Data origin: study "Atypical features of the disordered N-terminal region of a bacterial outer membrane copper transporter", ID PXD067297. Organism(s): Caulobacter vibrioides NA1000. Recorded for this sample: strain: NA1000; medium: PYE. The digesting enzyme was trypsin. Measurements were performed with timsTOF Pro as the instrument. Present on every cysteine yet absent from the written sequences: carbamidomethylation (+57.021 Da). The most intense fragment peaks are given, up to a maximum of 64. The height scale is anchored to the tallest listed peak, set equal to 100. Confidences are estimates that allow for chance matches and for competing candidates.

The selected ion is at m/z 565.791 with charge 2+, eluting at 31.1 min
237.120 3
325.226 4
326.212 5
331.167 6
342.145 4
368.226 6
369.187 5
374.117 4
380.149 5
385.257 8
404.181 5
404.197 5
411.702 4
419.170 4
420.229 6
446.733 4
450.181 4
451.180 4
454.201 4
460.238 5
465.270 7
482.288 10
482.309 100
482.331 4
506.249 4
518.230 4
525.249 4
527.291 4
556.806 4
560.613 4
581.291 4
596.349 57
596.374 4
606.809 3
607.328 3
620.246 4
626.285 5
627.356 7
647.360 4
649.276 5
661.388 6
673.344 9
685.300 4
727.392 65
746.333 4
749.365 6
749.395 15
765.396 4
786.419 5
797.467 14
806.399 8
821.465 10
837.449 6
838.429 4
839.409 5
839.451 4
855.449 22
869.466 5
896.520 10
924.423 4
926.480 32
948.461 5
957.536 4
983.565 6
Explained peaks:
* 385.26 = y3 +PIR
* 482.31 = y4 +P
* 596.35 = y5 +N
* 727.39 = y6 +M
* 855.45 = y7 +Q
* 926.48 = y8 +A
* 404.20 = b4
* 649.28 = b6 +MN
* 746.33 = b7 +P
* 368.23 = y3-NH3
* 838.43 = y7-NH3
Sequence: GFAQMNPPIR (0.99)
PTMs: none | Elemental formula: C50H79N15O13S | Bond coverage: 6 of 9 | Protein match: Dihydroorotase (CCNA_00392, A0A0H3C5S1) | Protein positions: 273-282 | Organism: Caulobacter vibrioides | Neutral mass: 1129.567 Da